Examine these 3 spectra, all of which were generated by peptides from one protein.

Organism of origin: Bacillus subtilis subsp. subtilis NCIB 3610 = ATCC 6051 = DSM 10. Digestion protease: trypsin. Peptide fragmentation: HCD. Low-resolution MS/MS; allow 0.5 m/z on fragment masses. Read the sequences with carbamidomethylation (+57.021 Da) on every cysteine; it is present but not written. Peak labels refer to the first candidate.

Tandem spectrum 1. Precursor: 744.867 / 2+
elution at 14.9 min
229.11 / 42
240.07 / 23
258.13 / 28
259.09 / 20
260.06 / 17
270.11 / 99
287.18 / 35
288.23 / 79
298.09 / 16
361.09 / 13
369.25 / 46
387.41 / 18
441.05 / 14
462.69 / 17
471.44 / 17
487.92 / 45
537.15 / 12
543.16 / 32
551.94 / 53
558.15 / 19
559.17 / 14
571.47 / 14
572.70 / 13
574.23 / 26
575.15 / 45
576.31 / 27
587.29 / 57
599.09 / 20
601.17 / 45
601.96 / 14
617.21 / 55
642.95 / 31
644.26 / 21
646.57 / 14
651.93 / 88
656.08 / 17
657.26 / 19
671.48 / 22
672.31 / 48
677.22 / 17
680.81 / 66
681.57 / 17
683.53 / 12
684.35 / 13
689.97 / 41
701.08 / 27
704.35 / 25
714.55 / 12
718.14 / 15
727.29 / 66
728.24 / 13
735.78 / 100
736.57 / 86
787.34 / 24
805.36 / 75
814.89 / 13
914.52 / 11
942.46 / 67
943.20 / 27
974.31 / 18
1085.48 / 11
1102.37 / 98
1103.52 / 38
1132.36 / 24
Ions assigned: 270.11 b3-18 | 288.23 b3 | 369.25 b4-18 | 551.94 y9^2+ | 558.15 y5-17 | 575.15 y5 | 601.17 y10^2+ | 651.93 y11^2+ | 684.35 b6 | 704.35 y6 | 735.78 prec-18^2+ | 787.34 y7-18 | 805.36 y7 | 914.52 b8 | 942.46 y8 | 1085.48 y9-17 | 1102.37 y9 | 1103.52 y9 M+1
Candidate: SVTVCHTESGQRK 0.99

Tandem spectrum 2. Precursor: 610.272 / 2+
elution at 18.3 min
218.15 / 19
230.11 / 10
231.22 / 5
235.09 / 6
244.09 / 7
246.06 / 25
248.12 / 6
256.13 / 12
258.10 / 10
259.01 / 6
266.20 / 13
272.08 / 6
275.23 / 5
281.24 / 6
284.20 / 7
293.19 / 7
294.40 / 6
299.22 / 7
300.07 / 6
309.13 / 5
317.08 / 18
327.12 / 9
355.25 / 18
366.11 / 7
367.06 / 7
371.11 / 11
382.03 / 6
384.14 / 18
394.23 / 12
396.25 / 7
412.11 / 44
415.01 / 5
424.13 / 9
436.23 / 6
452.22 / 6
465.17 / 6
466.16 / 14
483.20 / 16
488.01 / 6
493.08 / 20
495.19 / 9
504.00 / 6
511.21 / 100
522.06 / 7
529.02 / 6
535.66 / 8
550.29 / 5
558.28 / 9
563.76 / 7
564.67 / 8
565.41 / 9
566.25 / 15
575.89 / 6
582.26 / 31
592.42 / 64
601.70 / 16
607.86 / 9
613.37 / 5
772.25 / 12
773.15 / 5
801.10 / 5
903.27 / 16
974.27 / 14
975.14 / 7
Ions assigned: 218.15 a2 | 246.06 b2 | 266.20 y2-18 | 284.20 y2 | 317.08 b3 | 452.22 y7^2+ | 522.06 y4 | 772.25 y6 | 773.15 y6 M+1 | 903.27 y7 | 974.27 y8 | 975.14 y8 M+1
Candidate: NMAMYSTHHK 0.99

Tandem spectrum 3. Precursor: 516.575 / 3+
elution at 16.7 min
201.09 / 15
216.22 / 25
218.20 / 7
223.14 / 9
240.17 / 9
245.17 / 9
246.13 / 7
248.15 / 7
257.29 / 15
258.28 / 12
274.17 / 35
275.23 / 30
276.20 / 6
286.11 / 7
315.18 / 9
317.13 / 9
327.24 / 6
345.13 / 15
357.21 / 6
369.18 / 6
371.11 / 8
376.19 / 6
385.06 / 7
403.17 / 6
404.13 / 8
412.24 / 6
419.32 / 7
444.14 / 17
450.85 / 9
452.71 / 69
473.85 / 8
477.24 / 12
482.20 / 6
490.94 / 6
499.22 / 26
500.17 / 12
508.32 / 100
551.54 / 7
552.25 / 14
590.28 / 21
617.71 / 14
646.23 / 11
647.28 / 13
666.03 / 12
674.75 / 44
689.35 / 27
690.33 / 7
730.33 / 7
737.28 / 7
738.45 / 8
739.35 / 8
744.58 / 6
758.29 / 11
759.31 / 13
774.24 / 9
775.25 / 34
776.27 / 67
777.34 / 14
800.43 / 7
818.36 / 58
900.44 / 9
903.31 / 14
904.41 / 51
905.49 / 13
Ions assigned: 201.09 b2 | 257.29 y2-18 | 315.18 b3 | 369.18 y6^2+ | 412.24 y3 | 450.85 y7^2+ | 499.22 b5-18 | 500.17 b5-18 M+1 | 552.25 y9^2+ | 617.71 y10^2+ | 674.75 y11^2+ | 737.28 y6 | 900.44 y7
Candidate: AENMAMYSTHHKK 0.99

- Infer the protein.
  Ferredoxin--NADP reductase 1 (ycgT, O31475).

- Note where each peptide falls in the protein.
  SVTVCHTESGQRK (225-237), AENMAMYSTHHKK (320-332), NMAMYSTHHK (322-331).

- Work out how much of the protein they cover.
  Coverage by residue: 26 of 336 (8%).